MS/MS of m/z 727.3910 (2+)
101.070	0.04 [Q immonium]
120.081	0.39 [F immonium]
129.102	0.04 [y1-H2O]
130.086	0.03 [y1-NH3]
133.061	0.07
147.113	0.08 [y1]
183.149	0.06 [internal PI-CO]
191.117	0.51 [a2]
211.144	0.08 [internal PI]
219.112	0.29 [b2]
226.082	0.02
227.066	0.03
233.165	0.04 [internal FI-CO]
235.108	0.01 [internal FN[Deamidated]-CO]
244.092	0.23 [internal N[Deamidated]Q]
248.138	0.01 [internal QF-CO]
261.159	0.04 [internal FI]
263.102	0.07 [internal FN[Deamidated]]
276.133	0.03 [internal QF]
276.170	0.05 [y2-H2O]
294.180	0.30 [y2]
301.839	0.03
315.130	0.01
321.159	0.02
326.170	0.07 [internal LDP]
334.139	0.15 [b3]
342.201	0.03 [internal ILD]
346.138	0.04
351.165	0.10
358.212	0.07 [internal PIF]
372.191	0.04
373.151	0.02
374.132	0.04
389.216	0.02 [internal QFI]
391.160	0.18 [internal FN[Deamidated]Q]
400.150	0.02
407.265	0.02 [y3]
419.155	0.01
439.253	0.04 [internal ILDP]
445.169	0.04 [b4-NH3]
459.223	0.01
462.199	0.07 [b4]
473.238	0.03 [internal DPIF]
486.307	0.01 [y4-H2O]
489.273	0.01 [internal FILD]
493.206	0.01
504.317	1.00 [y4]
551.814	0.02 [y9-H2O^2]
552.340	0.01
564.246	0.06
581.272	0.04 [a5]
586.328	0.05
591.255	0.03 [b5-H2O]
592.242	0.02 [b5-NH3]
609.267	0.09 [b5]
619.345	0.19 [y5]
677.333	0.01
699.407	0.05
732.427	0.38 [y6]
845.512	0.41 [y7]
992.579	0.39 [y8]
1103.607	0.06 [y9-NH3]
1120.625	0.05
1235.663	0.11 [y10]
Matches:
* AFN[Deamidated]QFILDPIFK | 99%
Modified residues: deamidation on N3 | Calculated monoisotopic mass: 1452.7653 Da | Precursor error: +1.5 ppm | Share of listed intensity explained: 89% | Bonds covered: 10 of 11 | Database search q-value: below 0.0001 | Protein match: Elongation factor 2 (SMACR_00852, A0A8S9A7J5) | Residues: 273-284 | Protein's organism: Sordaria macrospora | Precursor neutral mass: 1452.767 Da | Order not fixed by the main ion series: A1-F2

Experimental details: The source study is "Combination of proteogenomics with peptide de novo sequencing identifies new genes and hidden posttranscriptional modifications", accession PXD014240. Sample: Sordaria macrospora. Experimental condition: strain: R19027 (wild type); genotype: wild type; genome: PRJNA391581; material: mycelium; time: 7 days; medium: BMM liquid medium; method: trypsin digestion, pH 8. The proteins had been digested by trypsin.